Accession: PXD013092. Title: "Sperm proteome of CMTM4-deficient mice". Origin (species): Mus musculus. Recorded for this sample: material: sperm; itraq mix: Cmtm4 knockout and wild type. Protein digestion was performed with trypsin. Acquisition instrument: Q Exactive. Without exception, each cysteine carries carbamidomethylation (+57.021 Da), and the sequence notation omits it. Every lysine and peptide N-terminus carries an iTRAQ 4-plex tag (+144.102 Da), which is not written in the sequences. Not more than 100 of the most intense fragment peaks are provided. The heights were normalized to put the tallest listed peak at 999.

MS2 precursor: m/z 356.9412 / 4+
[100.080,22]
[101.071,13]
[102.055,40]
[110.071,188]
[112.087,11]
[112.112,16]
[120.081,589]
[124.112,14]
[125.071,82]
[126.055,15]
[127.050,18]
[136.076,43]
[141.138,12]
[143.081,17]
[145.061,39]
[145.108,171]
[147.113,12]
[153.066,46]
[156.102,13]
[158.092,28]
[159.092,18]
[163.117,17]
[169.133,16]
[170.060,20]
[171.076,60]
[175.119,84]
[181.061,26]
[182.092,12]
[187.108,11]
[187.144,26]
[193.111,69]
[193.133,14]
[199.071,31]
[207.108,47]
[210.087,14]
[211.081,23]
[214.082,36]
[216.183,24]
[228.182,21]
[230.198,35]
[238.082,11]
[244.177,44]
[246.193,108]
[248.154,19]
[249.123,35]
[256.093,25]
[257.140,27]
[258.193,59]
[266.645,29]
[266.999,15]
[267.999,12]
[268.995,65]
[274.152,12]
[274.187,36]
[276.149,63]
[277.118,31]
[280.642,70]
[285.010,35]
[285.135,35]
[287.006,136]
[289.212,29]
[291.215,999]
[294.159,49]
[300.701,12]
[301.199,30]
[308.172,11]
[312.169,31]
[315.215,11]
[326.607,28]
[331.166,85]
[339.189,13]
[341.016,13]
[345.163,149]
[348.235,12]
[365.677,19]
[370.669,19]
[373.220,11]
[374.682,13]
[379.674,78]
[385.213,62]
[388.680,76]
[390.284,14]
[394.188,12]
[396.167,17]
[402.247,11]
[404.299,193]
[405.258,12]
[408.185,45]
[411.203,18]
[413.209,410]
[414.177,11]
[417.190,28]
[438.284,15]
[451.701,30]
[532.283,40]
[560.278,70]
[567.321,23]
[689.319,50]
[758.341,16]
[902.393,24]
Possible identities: {"MHFESGSTLK": "99%"}
Mods: only the fixed ones
Molecular formula: C57[13C]6H101N15[15N]2O18S
Monoisotopic mass: 1423.7373 Da
Error: -1.1 ppm
Backbone bonds with an ion: 8 of 9
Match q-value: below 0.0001
Source protein: Ubiquitin carboxyl-terminal hydrolase isozyme L3 (Uchl3, Q9JKB1)
Organism: Mus musculus
Fragment assignments: 102.055: E immonium | 110.071: H immonium | 120.081: F immonium | 127.050: int. SG-H2O | 145.061: int. SG | 145.108: intact tag | 207.108: b(2)^2 | 248.154: a(1) | 249.123: int. FE-CO | 257.140: int. HF-CO | 274.187: y(1)-NH3 | 276.149: b(1) | 277.118: int. FE | 280.642: b(3)^2 | 285.135: int. HF | 291.215: y(1) | 345.163: b(4)^2 | 379.674: b(5)-H2O^2 | 385.213: a(2) | 388.680: b(5)^2 | 396.167: int. HFE-H2O | 404.299: y(2) | 408.185: b(6)-H2O^2 | 413.209: b(2) | 414.177: int. HFE | 417.190: b(6)^2 | 451.701: b(7)-H2O^2 | 532.283: a(3) | 560.278: b(3) | 689.319: b(4) | 758.341: b(5)-H2O | 902.393: b(7)-H2O